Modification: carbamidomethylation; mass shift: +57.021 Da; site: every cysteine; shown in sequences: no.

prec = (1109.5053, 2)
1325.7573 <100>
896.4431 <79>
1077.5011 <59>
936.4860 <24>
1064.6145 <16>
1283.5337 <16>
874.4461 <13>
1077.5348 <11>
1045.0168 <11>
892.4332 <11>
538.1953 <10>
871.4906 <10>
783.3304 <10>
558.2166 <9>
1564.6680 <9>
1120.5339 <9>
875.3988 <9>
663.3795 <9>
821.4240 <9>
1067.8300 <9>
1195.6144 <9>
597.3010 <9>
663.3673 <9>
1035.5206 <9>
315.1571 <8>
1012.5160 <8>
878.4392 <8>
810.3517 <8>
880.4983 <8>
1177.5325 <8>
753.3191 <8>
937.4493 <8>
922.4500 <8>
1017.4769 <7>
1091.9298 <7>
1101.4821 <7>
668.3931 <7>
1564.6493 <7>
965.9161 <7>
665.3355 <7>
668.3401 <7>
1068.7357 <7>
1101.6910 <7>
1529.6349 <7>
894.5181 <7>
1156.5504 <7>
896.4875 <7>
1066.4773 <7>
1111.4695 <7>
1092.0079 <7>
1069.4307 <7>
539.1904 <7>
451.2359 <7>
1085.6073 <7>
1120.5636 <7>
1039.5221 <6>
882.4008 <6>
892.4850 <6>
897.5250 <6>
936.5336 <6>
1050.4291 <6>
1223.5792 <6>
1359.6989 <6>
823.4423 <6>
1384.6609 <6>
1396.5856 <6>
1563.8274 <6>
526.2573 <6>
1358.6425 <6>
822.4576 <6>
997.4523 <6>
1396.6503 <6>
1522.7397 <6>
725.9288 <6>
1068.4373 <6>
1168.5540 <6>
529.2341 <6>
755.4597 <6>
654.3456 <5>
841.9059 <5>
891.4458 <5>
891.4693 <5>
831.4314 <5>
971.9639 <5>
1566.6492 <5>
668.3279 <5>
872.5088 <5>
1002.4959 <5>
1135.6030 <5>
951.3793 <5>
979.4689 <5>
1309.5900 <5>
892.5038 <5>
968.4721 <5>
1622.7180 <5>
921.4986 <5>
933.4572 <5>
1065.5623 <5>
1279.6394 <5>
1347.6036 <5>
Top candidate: [+42.0106]-AM[+15.9949]NYSAKDEVDGGPAGPPGGAAK - probable
Modified residues: acetylation on the N-terminus and oxidation on M2 | Molecular formula: C93H144N26O35S | Mass error: -2.1 ppm | Intensity explained: 11% | Bonds covered: 10 of 22 | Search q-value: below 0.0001 | Protein: Cell cycle control protein 50A (Tmem30a, Q8VEK0) | Species: Mus musculus | Order not fixed by the main ion series: A1-M2, S5-A6, K7-D8, P14-A15, G16-K23
Peak identities: y8 (654.35); y10 (822.46); y12 (936.49); y13++ (526.26); y15 (1279.64); y17 (1522.74); y20++ (922.45); y21++ (979.47); b4 (538.20); b9 (1068.44); b13 (1396.59); b15 (1564.65); b9-H2O (1050.43)

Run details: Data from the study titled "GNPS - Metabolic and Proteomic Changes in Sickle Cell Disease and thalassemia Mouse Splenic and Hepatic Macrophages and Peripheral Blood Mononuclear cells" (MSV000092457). Species of origin: Mus musculus. Sample conditions: material: spleen macrophages; health: beta-thalassemia; genotype: Hbbth3/+ (heterozygous beta1/beta2 globin deletion). The sample was digested using trypsin. The peptides were measured on timsTOF Pro 2.